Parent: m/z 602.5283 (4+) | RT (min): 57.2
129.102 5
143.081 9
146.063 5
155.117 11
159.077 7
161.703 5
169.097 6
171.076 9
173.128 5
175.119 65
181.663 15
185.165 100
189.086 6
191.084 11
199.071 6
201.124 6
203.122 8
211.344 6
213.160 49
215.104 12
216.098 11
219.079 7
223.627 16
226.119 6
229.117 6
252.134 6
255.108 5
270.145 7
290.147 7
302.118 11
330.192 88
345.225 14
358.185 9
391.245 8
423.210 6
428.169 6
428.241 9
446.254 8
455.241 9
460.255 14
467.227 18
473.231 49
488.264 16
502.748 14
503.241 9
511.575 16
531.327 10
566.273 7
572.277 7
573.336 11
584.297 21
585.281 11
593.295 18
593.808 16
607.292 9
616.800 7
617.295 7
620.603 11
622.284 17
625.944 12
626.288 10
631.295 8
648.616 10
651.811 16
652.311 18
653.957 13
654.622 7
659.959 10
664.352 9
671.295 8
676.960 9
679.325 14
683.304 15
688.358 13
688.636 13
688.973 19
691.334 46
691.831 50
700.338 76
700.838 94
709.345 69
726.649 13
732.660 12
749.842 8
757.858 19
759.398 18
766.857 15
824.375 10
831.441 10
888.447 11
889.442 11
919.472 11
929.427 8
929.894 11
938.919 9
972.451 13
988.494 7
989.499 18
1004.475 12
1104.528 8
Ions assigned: [(175.119, "y1 +R"), (290.147, "y2 +D"), (446.254, "y3 +R"), (223.627, "y3++"), (709.345, "y12++"), (473.231, "y12+++"), (766.857, "y13++ +D"), (511.575, "y13+++"), (824.375, "y14++ +D"), (625.944, "y16+++ +NN"), (688.636, "y18+++ +ST"), (213.160, "b2 +IV"), (428.241, "y3-H2O"), (651.811, "y11-H2O++"), (652.311, "y11-NH3++"), (700.338, "y12-H2O++"), (700.838, "y12-NH3++"), (757.858, "y13-H2O++"), (929.894, "y16-NH3++"), (185.165, "a2"), (169.097, "internal PA"), (171.076, "internal ST-H2O"), (189.086, "internal ST"), (191.084, "internal MS-CO"), (216.098, "internal TN"), (219.079, "internal MS"), (226.119, "internal PAG"), (688.973, "y18+++ iso1")]
Best match: IVMSTNNDDPAGAC[+57.0215]RPFDRDR (90%)
Mods: carbamidomethylation on C14
Molecular formula: C97H155N33O35S2
Monoisotopic mass: 2406.0805 Da
Precursor mass error: +1.5 ppm
Matched intensity: 46%

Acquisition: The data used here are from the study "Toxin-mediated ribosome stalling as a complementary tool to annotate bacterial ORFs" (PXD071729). The origin of the sample is Mycobacterium tuberculosis H37Rv. Cleaved with trypsin. The mass spectrometer used for acquisition was Orbitrap Eclipse.